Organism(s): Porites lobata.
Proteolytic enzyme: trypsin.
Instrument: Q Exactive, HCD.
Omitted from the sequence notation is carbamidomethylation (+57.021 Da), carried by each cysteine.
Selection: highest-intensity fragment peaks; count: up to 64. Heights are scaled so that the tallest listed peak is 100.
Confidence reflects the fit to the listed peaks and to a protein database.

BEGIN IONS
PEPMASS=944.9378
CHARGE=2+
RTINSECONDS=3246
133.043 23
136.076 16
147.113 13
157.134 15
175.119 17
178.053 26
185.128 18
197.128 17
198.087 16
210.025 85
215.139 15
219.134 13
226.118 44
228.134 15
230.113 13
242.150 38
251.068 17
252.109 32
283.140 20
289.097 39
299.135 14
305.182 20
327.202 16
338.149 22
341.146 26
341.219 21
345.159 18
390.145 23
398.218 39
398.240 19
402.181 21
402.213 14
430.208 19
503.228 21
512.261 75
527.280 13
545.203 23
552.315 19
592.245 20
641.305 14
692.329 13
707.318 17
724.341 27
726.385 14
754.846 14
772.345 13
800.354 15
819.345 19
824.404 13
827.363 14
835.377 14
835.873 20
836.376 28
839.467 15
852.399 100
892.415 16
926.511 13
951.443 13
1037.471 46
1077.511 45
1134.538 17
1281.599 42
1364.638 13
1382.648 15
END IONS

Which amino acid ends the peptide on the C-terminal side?
It is serine (S).

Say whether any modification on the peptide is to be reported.
No reportable modification.

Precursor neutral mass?
Using (m/z − 1.00728) × 2, the mass is 1887.861 Da.

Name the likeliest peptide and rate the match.
FLHNPDQPQGFTGCALS, firm, 99%

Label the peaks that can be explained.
{"219.134": "y2", "1037.471": "y10", "398.218": "b3", "512.261": "b4", "724.341": "b6", "852.399": "b7", "1077.511": "b9", "1134.538": "b10", "1281.599": "b11", "641.305": "b11++", "1382.648": "b12", "800.354": "b14++", "835.873": "b15++", "892.415": "b16++", "707.318": "b6-NH3", "835.377": "b7-NH3", "1364.638": "b12-H2O", "827.363": "b15-NH3++", "824.404": "a7", "283.140": "internal-PQG", "289.097": "internal-GCA", "341.146": "internal-PDQ", "345.159": "internal-CAL", "390.145": "internal-TGCA", "402.181": "internal-GCAL", "430.208": "internal-PQGF", "133.043": "immonium C(cam)", "836.376": "b15++ 13C"}

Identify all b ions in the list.
b3, b4, b6, b7, b9, b10, b11, b12, b14, b15 and b16.

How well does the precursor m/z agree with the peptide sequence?
From the calculated m/z, 944.9360, an error of +1.9 ppm follows.